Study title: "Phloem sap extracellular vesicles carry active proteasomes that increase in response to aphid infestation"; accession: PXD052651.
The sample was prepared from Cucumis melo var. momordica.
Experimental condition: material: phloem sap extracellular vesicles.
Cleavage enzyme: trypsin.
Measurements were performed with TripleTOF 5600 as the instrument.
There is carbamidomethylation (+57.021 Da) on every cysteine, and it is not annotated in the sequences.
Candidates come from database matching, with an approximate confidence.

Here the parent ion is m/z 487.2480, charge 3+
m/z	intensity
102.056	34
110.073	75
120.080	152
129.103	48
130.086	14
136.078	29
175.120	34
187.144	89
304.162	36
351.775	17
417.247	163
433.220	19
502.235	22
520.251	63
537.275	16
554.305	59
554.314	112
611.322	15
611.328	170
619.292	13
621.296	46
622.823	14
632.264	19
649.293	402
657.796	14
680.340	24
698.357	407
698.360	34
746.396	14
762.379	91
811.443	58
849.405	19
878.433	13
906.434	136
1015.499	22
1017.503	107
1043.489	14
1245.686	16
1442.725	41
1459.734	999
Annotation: 175.120 -> y1 +R, 304.162 -> y2 +E, 417.247 -> y3 +L, 554.305 -> y4 +H, 611.328 -> y5 +G, 698.357 -> y6 +S, 811.443 -> y7 +L, 433.220 -> b3 +RFE, 520.251 -> b4 +S, 649.293 -> b5 +E, 762.379 -> b6 +L, 849.405 -> b7 +S, 906.434 -> b8 +G, 1043.489 -> b9 +H, 537.275 -> y4-NH3, 680.340 -> y6-H2O, 502.235 -> b4-H2O, 632.264 -> b5-NH3, 621.296 -> a5, 878.433 -> a8, 1015.499 -> a9, 1459.734 -> p, 102.056 -> immonium E, 110.073 -> immonium H, 120.080 -> immonium F
Top hit: RFESELSGHLER
Conf.: 99%
Modifications: none
Chemical formula: C62H98N20O21
Theoretical neutral mass: 1458.7215 Da
Precursor error: +0.4 ppm
Share of listed intensity explained: 84%
Backbone bonds with an ion: 9 of 11
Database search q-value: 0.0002
Taxon: Cucumis melo
Measured neutral mass: 1458.722 Da